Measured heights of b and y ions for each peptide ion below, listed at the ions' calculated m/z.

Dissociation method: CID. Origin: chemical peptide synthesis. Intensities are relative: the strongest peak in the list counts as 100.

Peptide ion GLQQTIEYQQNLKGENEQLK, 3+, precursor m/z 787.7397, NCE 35
299.171/4 <b3>
427.230/3 <b4>
473.254/6 <y8++>
528.278/12 <b5>
529.796/3 <y9++>
586.817/8 <y10++>
631.341/2 <y5>
641.362/13 <b6>
650.846/10 <y11++>
714.876/15 <y12++>
760.384/1 <y6>
770.404/18 <b7>
796.407/29 <y13++>
817.405/8 <y7>
860.929/100 <y14++>
865.939/2 <b15++>
917.471/83 <y15++>
933.468/3 <b8>
967.995/56 <y16++>
1032.024/56 <y17++>
1061.526/3 <b9>
1096.053/13 <y18++>
1108.053/5 <b19++>
1189.585/2 <b10>
1416.712/2 <b12>

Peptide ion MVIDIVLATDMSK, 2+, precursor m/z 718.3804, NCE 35
231.116/10 <b2>
234.145/6 <y2>
326.652/1 <y6++>
344.200/6 <b3>
365.185/7 <y3>
383.194/2 <y7++>
432.728/2 <y8++>
459.227/27 <b4>
480.212/51 <y4>
489.270/7 <y9++>
546.784/1 <y10++>
572.311/41 <b5>
581.260/60 <y5>
603.326/15 <y11++>
652.297/100 <y6>
671.380/53 <b6>
765.381/78 <y7>
784.464/54 <b7>
855.501/35 <b8>
864.450/84 <y8>
956.549/26 <b9>
977.534/16 <y9>
1071.575/6 <b10>
1092.561/29 <y10>
1202.616/6 <b11>
1205.645/46 <y11>
1289.648/8 <b12>
1304.713/2 <y12>

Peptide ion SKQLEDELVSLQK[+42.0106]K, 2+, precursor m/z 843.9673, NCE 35
317.218/11 <y2>
344.193/6 <b3>
429.276/1 <y7++>
445.277/9 <y3>
457.277/7 <b4>
551.311/2 <y9++>
558.361/15 <y4>
586.320/11 <b5>
615.832/2 <y10++>
645.393/100 <y5>
672.374/2 <y11++>
685.862/1 <b12++>
701.346/21 <b6>
736.404/4 <y12++>
744.461/38 <y6>
770.914/6 <b13++>
800.451/6 <y13++>
830.389/7 <b7>
857.545/18 <y7>
943.473/20 <b8>
986.588/37 <y8>
1042.542/66 <b9>
1101.615/48 <y9>
1129.573/13 <b10>
1230.658/40 <y10>
1242.658/16 <b11>
1343.742/32 <y11>
1370.716/12 <b12>
1471.800/16 <y12>
1540.822/7 <b13>

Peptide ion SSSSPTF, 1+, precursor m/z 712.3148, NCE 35
267.134/7 <y2>
349.135/1 <b4>
364.187/100 <y3>
446.188/4 <b5>
451.219/12 <y4>
538.251/7 <y5>
547.236/17 <b6>
625.283/1 <y6>

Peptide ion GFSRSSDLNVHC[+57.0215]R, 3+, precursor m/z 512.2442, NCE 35
175.119/7 <y1>
205.097/3 <b2>
236.608/23 <y3++>
268.135/1 <b5++>
286.142/14 <y4++>
311.651/2 <b6++>
335.150/36 <y2>
343.164/13 <y5++>
369.164/4 <b7++>
399.706/63 <y6++>
425.706/7 <b8++>
448.230/7 <b4>
457.219/6 <y7++>
472.209/100 <y3>
482.728/21 <b9++>
500.735/31 <y8++>
532.262/8 <b10++>
535.262/3 <b5>
544.251/4 <y9++>
571.277/38 <y4>
600.791/14 <b11++>
622.294/5 <b6>
665.818/20 <y11++>
680.807/5 <b12++>
685.320/29 <y5>
737.321/89 <b7>
739.352/6 <y12++>
798.404/2 <y6>
850.405/16 <b8>
964.448/22 <b9>
1063.517/8 <b10>